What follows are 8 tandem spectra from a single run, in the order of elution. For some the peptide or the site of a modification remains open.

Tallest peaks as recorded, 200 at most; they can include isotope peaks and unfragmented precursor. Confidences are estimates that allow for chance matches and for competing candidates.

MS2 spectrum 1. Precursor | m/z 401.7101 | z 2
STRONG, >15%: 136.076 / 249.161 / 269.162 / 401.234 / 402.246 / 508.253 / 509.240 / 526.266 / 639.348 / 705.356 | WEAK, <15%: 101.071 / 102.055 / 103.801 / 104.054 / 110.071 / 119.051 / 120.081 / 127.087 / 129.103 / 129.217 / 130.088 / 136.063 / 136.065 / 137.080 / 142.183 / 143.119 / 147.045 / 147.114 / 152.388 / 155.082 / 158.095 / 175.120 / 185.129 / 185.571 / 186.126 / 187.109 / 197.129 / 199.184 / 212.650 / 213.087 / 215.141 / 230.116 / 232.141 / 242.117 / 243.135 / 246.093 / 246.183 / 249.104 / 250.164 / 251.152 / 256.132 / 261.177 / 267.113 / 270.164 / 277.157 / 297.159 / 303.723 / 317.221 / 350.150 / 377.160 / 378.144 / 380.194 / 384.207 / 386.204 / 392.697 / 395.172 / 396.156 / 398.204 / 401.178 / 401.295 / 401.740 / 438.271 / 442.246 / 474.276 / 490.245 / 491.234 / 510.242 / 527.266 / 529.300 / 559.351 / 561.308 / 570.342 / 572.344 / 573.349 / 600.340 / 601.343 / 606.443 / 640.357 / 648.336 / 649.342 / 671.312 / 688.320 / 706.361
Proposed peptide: PGSSLEGR
ID confidence: probable, 85%
Share of listed intensity explained: 15%
Identified fragments: y1+ 175.120; y2+ 232.141; y4+ 474.276; y5+ 561.308; y6+ 648.336; y7+ 705.356; b2+ 155.082; b3+ 242.117; y1-NH3+ 158.095; y7-NH3+ 688.320; a2+ 127.087; parent-H2O++ 392.697; imm. E 102.055; y6+ isotope 649.342; y7+ isotope 706.361

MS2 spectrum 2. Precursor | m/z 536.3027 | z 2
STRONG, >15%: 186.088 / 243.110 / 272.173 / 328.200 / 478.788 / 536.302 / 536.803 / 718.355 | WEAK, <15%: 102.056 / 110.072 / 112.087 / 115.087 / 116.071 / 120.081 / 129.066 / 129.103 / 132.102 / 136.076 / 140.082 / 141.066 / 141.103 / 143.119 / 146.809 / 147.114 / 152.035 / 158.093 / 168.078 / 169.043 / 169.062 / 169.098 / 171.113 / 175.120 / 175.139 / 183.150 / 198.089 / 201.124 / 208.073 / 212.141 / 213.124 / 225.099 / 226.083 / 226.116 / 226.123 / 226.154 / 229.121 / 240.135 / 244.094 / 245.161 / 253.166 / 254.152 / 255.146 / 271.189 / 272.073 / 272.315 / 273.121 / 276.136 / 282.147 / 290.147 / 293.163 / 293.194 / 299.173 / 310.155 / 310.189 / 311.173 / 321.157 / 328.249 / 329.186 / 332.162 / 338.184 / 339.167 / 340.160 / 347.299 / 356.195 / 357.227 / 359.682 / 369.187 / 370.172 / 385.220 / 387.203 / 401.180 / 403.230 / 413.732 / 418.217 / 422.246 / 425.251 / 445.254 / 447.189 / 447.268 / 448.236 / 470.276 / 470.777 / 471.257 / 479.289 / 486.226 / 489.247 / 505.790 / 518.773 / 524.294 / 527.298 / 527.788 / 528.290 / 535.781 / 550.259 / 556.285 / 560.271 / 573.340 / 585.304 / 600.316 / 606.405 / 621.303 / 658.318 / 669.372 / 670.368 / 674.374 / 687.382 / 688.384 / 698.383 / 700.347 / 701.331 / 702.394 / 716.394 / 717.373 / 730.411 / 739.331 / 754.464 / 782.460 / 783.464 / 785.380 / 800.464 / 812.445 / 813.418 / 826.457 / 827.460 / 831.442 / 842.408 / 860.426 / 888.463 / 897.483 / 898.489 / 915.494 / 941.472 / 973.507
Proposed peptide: DIRNGLIDR
ID confidence: favoured, 70%
Identified fragments: y1+ 175.120; y2+ 290.147; y3+ 403.230; y5+ 573.340; y6+ 687.382; y7++ 422.246; y8++ 478.788; b2+ 229.121; b3+ 385.220; b5+ 556.285; b6+ 669.372; b7+ 782.460; b8+ 897.483; y1-NH3+ 158.093; y2-NH3+ 273.121; y7-NH3+ 826.457; y7-NH3++ 413.732; y8-NH3++ 470.276; a2+ 201.124; a3+ 357.227; a5+ 528.290; a7+ 754.464; parent-H2O++ 527.298; parent-NH3++ 527.788; parent++ 536.302; imm. R-NH3 112.087; y8-NH3++ isotope 470.777; y8++ isotope 479.289; parent++ isotope 536.803; y6+ isotope 688.384; b7+ isotope 783.464; y7-NH3+ isotope 827.460; b8+ isotope 898.489

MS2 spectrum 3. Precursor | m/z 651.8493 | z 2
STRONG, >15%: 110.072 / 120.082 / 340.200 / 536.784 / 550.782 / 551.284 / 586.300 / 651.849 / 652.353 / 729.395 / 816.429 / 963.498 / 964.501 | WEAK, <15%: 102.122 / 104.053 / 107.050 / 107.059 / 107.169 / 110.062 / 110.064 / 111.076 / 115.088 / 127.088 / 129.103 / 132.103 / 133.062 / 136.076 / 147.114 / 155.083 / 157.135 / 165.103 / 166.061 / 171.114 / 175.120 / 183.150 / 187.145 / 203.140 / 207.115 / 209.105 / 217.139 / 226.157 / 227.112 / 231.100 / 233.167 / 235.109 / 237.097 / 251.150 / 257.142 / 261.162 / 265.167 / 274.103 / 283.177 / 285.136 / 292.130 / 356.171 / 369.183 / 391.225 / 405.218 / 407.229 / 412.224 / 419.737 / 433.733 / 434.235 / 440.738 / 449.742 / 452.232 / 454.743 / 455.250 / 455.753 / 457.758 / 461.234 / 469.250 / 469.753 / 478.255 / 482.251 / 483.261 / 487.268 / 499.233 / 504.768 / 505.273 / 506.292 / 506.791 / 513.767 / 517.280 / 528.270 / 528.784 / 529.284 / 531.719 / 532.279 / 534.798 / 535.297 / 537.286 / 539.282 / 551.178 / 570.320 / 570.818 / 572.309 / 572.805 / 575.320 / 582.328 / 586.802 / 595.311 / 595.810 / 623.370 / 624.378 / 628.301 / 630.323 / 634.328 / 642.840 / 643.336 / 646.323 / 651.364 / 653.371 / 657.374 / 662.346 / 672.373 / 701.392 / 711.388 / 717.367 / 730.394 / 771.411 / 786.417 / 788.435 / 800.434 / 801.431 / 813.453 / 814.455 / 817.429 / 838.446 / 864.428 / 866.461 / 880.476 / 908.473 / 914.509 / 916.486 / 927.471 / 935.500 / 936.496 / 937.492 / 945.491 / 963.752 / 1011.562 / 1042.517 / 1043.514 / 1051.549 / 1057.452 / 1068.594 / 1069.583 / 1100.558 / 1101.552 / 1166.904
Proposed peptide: YAGPKEAVFHAI
ID confidence: secure, 99%
Share of listed intensity explained: 70%
Identified fragments: y1+ 132.103; y2+ 203.140; y3+ 340.200; y4+ 487.268; y6+ 657.374; y7+ 786.417; y8+ 914.509; y8++ 457.758; y9+ 1011.562; y9++ 506.292; y10+ 1068.594; y10++ 534.798; y11++ 570.320; b2+ 235.109; b3+ 292.130; b5+ 517.280; b6+ 646.323; b7+ 717.367; b8+ 816.429; b9+ 963.498; b9++ 482.251; b10+ 1100.558; b10++ 550.782; b11++ 586.300; b9-H2O+ 945.491; a2+ 207.115; a8+ 788.435; a9+ 935.500; parent-H2O++ 642.840; parent-NH3++ 643.336; parent++ 651.849; int GP-CO 127.088; int GP 155.083; int AV 171.114; int HA 209.105; int PK 226.157; int FH-CO 257.142; int GPK 283.177; int FH 285.136; int FHA 356.171; int GPKE 412.224; int PKEAVF 672.373; imm. H 110.072; imm. F 120.082; imm. Y 136.076; imm. H isotope 111.076; y9++ isotope 506.791; y10++ isotope 535.297; b10++ isotope 551.284; y11++ isotope 570.818; b11++ isotope 586.802; parent++ isotope 652.353; b8+ isotope 817.429; a9+ isotope 936.496; b9+ isotope 964.501; b10+ isotope 1101.552

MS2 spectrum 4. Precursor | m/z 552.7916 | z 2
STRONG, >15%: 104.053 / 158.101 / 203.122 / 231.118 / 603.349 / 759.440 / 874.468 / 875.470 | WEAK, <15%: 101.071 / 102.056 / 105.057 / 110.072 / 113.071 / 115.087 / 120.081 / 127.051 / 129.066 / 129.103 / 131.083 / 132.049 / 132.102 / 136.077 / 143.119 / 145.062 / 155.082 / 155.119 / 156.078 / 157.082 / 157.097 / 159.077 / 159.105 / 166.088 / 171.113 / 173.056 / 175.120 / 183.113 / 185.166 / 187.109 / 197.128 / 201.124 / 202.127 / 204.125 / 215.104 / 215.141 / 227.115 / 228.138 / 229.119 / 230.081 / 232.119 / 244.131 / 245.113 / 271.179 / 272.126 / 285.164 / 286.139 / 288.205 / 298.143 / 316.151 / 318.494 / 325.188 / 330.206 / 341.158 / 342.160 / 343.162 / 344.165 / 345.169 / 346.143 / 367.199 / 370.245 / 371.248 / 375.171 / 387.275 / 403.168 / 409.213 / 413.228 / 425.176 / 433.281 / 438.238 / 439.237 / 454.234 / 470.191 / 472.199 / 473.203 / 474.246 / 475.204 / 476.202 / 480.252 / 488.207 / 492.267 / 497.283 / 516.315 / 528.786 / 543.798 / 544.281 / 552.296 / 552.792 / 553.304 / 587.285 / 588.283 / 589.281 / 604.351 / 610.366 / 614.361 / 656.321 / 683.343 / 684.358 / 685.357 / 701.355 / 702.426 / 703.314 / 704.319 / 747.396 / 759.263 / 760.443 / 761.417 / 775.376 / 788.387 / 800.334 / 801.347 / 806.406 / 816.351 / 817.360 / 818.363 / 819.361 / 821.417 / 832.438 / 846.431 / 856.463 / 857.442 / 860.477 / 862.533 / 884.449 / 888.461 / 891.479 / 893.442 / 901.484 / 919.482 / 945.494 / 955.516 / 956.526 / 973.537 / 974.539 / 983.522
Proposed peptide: MVDGVSEVLR
ID confidence: secure, 99%
Share of listed intensity explained: 75%
Identified fragments: y1+ 175.120; y2+ 288.205; y3+ 387.275; y4+ 516.315; y5+ 603.349; y7+ 759.440; y8+ 874.468; y9+ 973.537; b2+ 231.118; b3+ 346.143; b4+ 403.168; y2-NH3+ 271.179; y3-NH3+ 370.245; y8-H2O+ 856.463; y8-NH3+ 857.442; a2+ 203.122; a4+ 375.171; parent-NH3++ 544.281; parent++ 552.792; int GV-CO 129.103; int DG-CO 145.062; int GV 157.097; int DG 173.056; int VS 187.109; int EV-CO 201.124; int VD 215.104; int EV 229.119; int GVS 244.131; int VDG 272.126; int VSE-H2O 298.143; int VSE 316.151; imm. E 102.056; imm. M 104.053; imm. M isotope 105.057; a2+ isotope 204.125; b2+ isotope 232.119; y5+ isotope 604.351; y7+ isotope 760.443; y8+ isotope 875.470; y9+ isotope 974.539

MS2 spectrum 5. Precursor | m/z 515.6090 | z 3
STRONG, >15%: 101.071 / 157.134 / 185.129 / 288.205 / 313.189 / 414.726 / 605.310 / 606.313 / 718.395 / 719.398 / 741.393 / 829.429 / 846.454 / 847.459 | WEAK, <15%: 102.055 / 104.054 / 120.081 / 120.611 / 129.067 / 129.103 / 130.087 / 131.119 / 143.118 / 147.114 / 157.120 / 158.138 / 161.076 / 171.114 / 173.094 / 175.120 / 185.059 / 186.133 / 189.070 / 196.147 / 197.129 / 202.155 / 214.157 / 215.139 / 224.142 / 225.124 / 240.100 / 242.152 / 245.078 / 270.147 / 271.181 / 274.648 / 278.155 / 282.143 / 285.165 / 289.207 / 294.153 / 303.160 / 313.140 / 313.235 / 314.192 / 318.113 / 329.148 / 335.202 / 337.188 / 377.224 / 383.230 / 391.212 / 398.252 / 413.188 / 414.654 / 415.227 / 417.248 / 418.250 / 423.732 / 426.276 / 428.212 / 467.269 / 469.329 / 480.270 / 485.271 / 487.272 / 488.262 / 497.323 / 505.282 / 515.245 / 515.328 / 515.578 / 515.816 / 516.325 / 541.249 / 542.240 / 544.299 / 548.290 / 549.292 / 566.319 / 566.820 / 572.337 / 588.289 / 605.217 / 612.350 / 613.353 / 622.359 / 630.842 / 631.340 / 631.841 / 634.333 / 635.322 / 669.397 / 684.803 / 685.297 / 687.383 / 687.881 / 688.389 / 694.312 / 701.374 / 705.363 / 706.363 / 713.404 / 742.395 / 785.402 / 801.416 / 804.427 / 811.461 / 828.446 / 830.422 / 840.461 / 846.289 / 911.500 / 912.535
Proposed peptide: RQLVDEVAEQVMK
ID confidence: probable, 90%
Share of listed intensity explained: 15%
Identified fragments: y1+ 147.114; y2+ 278.155; y3+ 377.224; y4+ 505.282; y5+ 634.333; y6+ 705.363; y7+ 804.427; b2+ 285.165; b3+ 398.252; b4+ 497.323; b5+ 612.350; b6+ 741.393; b7+ 840.461; b8+ 911.500; y1-H2O+ 129.103; y1-NH3+ 130.087; y4-H2O+ 487.272; y4-NH3+ 488.262; a4+ 469.329; imm. Q 101.071; imm. E 102.055; imm. M 104.054; b5+ isotope 613.353; y6+ isotope 706.363; b6+ isotope 742.395

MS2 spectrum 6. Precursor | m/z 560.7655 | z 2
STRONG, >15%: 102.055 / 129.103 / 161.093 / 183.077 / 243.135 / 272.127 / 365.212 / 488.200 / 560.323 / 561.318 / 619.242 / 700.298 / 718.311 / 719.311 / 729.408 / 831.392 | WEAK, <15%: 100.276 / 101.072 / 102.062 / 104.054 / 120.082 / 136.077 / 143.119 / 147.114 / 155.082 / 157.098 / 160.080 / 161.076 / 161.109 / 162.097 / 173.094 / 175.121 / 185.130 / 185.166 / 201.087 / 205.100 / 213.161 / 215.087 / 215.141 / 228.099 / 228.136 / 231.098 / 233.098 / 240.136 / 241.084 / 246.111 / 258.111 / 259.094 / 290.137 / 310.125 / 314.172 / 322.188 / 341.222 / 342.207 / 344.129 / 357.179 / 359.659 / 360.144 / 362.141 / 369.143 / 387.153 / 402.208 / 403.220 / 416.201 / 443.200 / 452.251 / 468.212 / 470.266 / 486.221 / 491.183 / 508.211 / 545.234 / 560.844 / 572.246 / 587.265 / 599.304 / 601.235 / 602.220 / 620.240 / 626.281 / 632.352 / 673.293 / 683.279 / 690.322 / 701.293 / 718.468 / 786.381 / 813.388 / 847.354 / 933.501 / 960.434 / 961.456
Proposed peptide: MTEEQVIEAA
ID confidence: secure, 99%
Share of listed intensity explained: 67%
Identified fragments: y2+ 161.093; y3+ 290.137; y4+ 403.220; b2+ 233.098; b3+ 362.141; b4+ 491.183; b5+ 619.242; b6+ 718.311; b7+ 831.392; b8+ 960.434; y3-H2O+ 272.127; b2-H2O+ 215.087; b3-H2O+ 344.129; b5-H2O+ 601.235; b5-NH3+ 602.220; b6-H2O+ 700.298; b7-H2O+ 813.388; a2+ 205.100; int EA-CO 173.094; int EA-H2O 183.077; int VI-CO 185.166; int EA 201.087; int VI 213.161; int IE-CO 215.141; int QV 228.136; int TE 231.098; int EE-H2O 241.084; int IE 243.135; int EQ 258.111; int EE 259.094; int IEA 314.172; int QVI 341.222; int EQV 357.179; int TEE 360.144; int EEQ-H2O 369.143; int EEQ 387.153; int EQVI 470.266; int EEQV 486.221; int TEEQ 488.200; imm. Q 101.072; imm. E 102.055; imm. M 104.054; y2+ isotope 162.097; b5+ isotope 620.240; b6+ isotope 719.311

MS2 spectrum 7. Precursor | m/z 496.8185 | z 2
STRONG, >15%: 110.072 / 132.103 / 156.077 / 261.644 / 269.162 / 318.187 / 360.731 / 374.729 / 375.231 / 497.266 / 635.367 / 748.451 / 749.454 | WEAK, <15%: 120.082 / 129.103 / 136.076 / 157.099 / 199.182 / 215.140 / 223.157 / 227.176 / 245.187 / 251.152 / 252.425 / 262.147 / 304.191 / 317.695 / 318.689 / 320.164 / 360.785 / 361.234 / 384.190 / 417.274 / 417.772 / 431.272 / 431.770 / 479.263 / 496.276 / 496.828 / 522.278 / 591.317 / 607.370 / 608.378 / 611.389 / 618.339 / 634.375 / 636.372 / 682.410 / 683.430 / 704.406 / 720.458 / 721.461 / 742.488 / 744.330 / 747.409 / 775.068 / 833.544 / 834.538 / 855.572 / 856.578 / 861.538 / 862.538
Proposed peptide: HLRDILIL
ID confidence: secure, 99%
Share of listed intensity explained: 67%
Identified fragments: y1+ 132.103; y2+ 245.187; y6+ 742.488; y7+ 855.572; b2+ 251.152; b4+ 522.278; b4++ 261.644; b5+ 635.367; b5++ 318.187; b6+ 748.451; b6++ 374.729; b7+ 861.538; b7++ 431.272; y2-H2O+ 227.176; b5-NH3+ 618.339; a2+ 223.157; a5+ 607.370; a6+ 720.458; a7+ 833.544; imm. H 110.072; b4++ isotope 262.147; b5++ isotope 318.689; b6++ isotope 375.231; b7++ isotope 431.770; a5+ isotope 608.378; b5+ isotope 636.372; a6+ isotope 721.461; b6+ isotope 749.454; y7+ isotope 856.578; b7+ isotope 862.538

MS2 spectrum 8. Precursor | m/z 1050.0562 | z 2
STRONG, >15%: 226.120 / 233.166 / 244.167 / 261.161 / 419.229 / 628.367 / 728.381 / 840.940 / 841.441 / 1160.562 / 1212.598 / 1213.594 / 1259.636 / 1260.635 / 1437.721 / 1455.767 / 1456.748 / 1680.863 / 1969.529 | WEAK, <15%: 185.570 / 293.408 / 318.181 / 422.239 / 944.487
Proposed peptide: IFGTPQPVVSEANMGVLDPK
ID confidence: probable, 90%
Share of listed intensity explained: 78%
Identified fragments: y2+ 244.167; y6+ 628.367; y9+ 944.487; y11+ 1160.562; y12+ 1259.636; y14+ 1455.767; y14++ 728.381; y16+ 1680.863; y16++ 840.940; b2+ 261.161; b3+ 318.181; b4+ 419.229; a2+ 233.166; int PQ 226.120; int PQPV 422.239; y16++ isotope 841.441; y12+ isotope 1260.635

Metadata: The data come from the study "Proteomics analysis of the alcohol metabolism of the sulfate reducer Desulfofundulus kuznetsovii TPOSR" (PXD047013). Sample species: Desulfofundulus sp. TPOSR. Experimental condition: strain: TPOSR (DSM 110707); genome: GCF_011393055.1; material: cells; time: mid-exponential phase. Proteins were cut into peptides with trypsin. Fragmentation by HCD; spectra measured on Orbitrap Exploris 480.